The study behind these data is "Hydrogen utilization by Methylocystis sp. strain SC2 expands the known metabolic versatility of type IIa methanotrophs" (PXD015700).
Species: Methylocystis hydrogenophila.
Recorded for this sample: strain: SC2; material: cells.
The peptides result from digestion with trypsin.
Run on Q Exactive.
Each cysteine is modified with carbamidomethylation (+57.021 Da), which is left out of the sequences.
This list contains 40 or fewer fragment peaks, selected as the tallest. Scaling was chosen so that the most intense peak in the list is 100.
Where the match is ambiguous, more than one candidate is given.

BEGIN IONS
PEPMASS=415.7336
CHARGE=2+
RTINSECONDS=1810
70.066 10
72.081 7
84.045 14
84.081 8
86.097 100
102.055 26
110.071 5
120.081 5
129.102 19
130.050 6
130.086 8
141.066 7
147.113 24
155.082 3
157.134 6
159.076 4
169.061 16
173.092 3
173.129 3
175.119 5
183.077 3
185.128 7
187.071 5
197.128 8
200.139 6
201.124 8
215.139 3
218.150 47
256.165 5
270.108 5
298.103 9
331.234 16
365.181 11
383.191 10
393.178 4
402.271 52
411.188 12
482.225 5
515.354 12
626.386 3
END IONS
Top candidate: EGEIAIAK (confidence 50%) / EGELALAK (confidence 50%)
Peak assignments for the leading candidate:
- imm(L/I), 86.097
- y4, 402.271
- y2, 218.150
- a1, 102.055
- y1, 147.113
- y1-H2O, 129.102
- b2-H2O, 169.061
- y3, 331.234
- imm(E-H2O), 84.045
- y5, 515.354
- b4-H2O, 411.188
- b3-H2O, 298.103
- y2-NH3, 201.124
- y1-NH3, 130.086
- imm(K-NH3), 84.081
- internal-IA, 185.128
- y2-H2O, 200.139
- internal-IA-CO, 157.134
- b5-H2O, 482.225
- b2, 187.071
- internal-AIA, 256.165
- a2, 159.076
- y6-H2O, 626.386